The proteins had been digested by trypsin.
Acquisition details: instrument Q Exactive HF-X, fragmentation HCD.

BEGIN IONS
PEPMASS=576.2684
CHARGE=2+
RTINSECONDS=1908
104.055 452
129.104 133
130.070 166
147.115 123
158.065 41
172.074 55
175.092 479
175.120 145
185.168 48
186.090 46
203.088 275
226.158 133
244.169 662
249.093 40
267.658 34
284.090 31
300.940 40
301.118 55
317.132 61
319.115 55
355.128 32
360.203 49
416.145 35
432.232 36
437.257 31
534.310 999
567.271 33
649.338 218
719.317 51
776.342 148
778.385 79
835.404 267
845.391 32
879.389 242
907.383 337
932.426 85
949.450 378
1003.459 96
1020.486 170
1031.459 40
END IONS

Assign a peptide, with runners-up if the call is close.
MANGEDPYVR - 99%

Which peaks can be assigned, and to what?
534.31 y4 | 175.09 a2 | 104.06 immonium M | 949.45 y8 | 203.09 b2 | 835.40 y7 | 649.34 y5 | 1020.49 y9 | 175.12 y1 | 1003.46 y9-NH3 | 932.43 y8-NH3 | 778.39 y6 | 317.13 b3 | 301.12 internal NGE | 172.07 internal NG | 186.09 internal AN | 416.15 internal NGED | 437.26 y3
Likely also present: GRDNFEGMPK [z=2] - 147.12 y1 | 244.17 y2 | 432.23 y4 | 719.32 b6 | 776.34 b7 | 907.38 b8